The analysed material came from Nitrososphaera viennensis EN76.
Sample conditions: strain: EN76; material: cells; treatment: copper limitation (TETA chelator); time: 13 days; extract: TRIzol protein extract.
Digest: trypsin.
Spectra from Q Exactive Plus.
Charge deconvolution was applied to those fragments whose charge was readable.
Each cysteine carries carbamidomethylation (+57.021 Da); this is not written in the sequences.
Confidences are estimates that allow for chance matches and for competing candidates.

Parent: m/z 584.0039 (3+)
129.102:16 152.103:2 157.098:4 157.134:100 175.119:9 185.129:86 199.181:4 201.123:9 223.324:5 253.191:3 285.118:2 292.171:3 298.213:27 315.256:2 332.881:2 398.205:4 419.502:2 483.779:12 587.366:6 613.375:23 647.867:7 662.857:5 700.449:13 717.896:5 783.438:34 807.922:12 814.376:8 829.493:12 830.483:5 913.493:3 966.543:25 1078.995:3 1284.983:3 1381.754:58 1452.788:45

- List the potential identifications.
  1. ALLASGASIHEINAVRK	confident, 99%

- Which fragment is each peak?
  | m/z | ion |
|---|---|
| 129.10 | y1-H2O+ |
| 157.13 | a2+ |
| 185.13 | b2+ |
| 201.12 | internal SI |
| 298.21 | b3+ |
| 483.78 | y8++ |
| 587.37 | y5+ |
| 647.87 | y12++ |
| 700.45 | y6+ |
| 717.90 | y14-H2O++ |
| 783.44 | y15++ |
| 829.49 | y7+ |
| 966.54 | y8+ |
| 1381.75 | y13+ |
| 1452.79 | y14+ |

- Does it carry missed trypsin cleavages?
  1 found, after R16.